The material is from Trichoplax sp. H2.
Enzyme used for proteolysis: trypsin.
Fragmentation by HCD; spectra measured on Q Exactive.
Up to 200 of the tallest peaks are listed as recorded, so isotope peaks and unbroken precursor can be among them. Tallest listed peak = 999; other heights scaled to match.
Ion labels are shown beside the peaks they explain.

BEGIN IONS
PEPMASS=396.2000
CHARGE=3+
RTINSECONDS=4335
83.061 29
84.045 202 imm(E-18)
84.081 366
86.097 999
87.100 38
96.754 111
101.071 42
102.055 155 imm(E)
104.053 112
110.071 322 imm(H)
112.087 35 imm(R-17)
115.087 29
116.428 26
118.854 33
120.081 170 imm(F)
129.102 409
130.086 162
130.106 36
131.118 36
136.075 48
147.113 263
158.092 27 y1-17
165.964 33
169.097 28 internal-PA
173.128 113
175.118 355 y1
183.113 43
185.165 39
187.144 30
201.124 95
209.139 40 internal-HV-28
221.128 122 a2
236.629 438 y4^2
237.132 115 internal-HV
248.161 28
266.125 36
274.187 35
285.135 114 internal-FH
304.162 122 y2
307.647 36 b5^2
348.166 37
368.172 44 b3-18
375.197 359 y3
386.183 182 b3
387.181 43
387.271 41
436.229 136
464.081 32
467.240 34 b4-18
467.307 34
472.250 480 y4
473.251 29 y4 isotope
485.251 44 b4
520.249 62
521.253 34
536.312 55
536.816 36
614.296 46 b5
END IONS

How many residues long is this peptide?
Residue count: 10.

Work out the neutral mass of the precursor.
1185.578 Da, calculated as (m/z − 1.00728) × 3.

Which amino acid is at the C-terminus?
Arginine, R.

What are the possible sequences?
TFHVETPAER (confidence 0.99)

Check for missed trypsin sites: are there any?
Missed cleavages: none.

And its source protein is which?
non-specific serine/threonine protein kinase (TRIADDRAFT_51134, B3SCA2, Trichoplax adhaerens), residues 82 to 91.

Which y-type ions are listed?
y1, y2, y3 and y4.

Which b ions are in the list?
b3, b4 and b5.